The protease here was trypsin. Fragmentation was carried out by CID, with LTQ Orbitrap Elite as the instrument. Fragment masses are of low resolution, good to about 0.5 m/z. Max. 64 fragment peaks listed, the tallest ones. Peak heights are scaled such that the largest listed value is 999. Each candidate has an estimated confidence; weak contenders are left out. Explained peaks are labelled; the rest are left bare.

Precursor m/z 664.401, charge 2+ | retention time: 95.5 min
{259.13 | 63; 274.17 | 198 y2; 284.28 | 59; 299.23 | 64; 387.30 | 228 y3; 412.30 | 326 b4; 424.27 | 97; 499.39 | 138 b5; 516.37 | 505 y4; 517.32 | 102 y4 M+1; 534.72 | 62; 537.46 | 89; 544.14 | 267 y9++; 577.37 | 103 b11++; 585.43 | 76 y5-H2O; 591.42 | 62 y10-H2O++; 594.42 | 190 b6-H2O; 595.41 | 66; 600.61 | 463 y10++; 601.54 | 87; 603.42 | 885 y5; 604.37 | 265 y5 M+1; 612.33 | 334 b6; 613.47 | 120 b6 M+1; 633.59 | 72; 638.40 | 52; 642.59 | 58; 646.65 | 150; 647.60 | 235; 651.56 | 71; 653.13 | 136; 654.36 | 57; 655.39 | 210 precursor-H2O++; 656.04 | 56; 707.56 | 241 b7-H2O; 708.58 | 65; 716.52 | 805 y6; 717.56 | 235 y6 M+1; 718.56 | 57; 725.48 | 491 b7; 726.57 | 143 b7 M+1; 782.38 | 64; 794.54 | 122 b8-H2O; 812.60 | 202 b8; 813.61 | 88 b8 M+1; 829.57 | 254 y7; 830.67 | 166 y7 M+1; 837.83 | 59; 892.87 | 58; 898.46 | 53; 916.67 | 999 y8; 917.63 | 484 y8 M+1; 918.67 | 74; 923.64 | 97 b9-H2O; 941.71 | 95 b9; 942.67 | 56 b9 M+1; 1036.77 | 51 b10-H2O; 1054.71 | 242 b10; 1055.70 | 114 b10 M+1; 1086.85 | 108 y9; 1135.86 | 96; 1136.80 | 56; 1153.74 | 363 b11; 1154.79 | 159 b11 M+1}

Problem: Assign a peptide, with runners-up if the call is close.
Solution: GALK[Acetyl]SILSELVR
Estimated confidence: 99%
Other contenders: none close

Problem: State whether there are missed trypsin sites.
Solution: No missed sites.